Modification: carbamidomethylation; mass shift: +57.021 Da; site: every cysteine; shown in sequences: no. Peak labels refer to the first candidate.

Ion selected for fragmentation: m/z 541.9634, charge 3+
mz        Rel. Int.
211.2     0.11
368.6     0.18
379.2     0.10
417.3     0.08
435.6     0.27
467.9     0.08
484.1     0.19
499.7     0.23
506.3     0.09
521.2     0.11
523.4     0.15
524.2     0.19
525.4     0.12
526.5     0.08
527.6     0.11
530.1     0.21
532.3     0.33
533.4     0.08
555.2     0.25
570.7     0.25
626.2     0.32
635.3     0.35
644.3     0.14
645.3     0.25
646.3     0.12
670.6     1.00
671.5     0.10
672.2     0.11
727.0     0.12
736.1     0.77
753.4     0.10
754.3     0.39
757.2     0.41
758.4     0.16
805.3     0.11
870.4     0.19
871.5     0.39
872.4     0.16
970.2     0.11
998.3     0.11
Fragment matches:
| m/z | ion |
|---|---|
| 379.2 | b8(2+) |
| 435.6 | b9(2+) |
| 484.1 | y4 |
| 499.7 | b10(2+) |
| 555.2 | y5 |
| 570.7 | b12(2+) |
| 626.2 | y6 |
| 635.3 | b13(2+) |
| 644.3 | b7 |
| 670.6 | b14(2+) |
| 736.1 | b15(2+) |
| 754.3 | y7 |
| 757.2 | b8 |
| 870.4 | b9 |
| 998.3 | b10 |
Best match: VAGSVTELIQAAEAMK(+6)
Confidence: 0.90
Molecular formula: C63[13C]6H120N18O24S
Monoisotopic mass: 1622.8645 Da
Share of listed intensity explained: 58%
Backbone bonds with an ion: 9 of 15
Protein match: Talin-1 (Tln1, P26039)
Position in protein: 2276-2291
Neutral mass: 1622.868 Da

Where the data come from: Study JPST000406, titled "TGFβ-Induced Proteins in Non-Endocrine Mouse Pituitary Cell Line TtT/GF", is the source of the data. Taxonomy: Mus musculus. Conditions of this sample: strain: TtT/GF; material: cultured cells; silac mix: vehicle (light) and TGFβ (heavy); fraction: fraction 4. Peptides were generated by digestion with trypsin. Tandem mass spectra were obtained on LTQ Orbitrap. Fragment tolerance: 0.5 m/z.